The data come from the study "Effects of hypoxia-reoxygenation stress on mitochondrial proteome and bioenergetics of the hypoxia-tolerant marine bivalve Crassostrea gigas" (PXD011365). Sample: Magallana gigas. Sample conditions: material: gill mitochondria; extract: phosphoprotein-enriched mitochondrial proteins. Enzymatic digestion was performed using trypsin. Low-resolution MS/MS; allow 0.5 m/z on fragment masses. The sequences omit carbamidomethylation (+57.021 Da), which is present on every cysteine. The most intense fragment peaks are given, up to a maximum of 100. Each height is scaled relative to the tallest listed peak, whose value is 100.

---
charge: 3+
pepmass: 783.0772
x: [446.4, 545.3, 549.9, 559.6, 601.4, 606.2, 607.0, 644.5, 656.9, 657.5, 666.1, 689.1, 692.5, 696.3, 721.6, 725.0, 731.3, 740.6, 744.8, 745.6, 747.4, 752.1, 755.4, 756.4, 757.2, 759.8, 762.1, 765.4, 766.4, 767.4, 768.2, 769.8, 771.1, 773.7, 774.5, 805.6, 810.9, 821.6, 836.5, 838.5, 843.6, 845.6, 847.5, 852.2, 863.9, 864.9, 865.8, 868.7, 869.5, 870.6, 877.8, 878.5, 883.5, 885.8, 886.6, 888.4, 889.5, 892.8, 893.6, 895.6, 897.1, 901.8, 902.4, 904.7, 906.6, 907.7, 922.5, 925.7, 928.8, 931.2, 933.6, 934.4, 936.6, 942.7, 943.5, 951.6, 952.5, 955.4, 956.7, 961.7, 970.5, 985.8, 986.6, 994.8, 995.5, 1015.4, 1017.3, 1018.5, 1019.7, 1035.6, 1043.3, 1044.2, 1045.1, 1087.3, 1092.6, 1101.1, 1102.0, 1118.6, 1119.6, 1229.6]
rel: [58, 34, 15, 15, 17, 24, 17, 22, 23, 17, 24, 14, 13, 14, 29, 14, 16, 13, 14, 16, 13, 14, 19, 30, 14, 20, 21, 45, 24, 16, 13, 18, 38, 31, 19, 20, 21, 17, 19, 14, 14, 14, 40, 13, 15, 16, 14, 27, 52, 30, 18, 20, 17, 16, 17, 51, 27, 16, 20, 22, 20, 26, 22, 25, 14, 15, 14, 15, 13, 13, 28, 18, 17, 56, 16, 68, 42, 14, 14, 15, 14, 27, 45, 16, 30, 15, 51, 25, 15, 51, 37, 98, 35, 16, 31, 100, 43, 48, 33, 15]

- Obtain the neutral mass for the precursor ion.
  2346.210 Da, i.e. (m/z − 1.00728) × 3.

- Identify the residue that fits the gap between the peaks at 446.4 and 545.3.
  Difference 98.9, in line with valine (V) (residue mass 99.1).

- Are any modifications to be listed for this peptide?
  The answer is no.

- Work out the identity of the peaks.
  446.4 (y4), 545.3 (y5 +V), 644.5 (y6 +V), 888.4 (y8 +DE), 1017.3 (y9 +E), 1118.6 (y10 +T), 559.6 (y10^2), 740.6 (y13^2 +FTI), 1044.2 (y19^2), 1015.4 (b9), 1229.6 (b11 +TI), 755.4 (b7 or y7-H2O), 889.5 (y8+i), 1119.6 (y10+i)

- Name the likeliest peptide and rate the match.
  FLADHGNIFTITEDEVVSVIK
Confidence: confident
Could also be: -

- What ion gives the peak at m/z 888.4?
  The ion y8 accounts for m/z 888.4: the last 8 residues (DEVVSVIK), charge 1+.

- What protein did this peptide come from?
  Egal-1 winged helix domain-containing protein (CGI_10015984, K1R391), residues 299 to 319.